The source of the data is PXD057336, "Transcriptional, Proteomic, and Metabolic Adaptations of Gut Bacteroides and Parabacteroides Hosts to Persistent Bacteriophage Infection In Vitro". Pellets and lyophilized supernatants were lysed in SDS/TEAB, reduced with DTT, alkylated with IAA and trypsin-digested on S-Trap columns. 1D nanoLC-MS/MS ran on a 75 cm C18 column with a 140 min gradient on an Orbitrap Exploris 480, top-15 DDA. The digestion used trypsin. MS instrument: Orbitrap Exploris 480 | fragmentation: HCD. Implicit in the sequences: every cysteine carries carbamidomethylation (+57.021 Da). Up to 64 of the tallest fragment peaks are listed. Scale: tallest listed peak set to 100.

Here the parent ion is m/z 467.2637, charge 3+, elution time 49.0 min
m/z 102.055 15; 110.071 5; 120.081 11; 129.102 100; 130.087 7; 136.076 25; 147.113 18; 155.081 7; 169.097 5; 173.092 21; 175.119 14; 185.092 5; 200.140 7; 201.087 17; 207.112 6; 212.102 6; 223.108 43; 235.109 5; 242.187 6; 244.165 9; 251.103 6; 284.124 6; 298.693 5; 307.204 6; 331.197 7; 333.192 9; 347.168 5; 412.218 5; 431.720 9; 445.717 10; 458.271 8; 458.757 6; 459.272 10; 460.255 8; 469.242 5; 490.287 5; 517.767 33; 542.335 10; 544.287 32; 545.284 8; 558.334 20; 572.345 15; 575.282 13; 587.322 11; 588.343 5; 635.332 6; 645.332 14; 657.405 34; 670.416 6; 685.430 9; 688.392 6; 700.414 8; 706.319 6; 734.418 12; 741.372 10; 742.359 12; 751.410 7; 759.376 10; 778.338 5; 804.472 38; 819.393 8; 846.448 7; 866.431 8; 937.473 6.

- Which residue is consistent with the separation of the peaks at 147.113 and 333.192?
  Spacing 186.079 -> tryptophan (W), residue mass 186.079.

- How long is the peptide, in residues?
  Residues: 12.

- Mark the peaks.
  y1 at 147.11, y2 at 333.19, y4 at 544.29, y5 at 645.33, y6 at 759.38, b2 at 242.19, b5 at 542.34, y1-H2O at 129.10, y1-NH3 at 130.09, y6-H2O at 741.37, y6-NH3 at 742.36, y11-NH3(2+) at 635.33

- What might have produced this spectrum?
  IKVSNVNTPNWK (99%)

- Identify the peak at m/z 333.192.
  m/z 333.192 = y2; the last 2 residues (WK), charge 1+.

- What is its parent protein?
  Alpha-glucan phosphorylase (BT_1293, Q8A881, Bacteroides thetaiotaomicron), residues 3 to 14 (other genes whose proteins hold it: 11).

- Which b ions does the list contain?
  b2 and b5.

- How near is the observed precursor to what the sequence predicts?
  The m/z should be 467.2613 in theory, so the error is +5.2 ppm.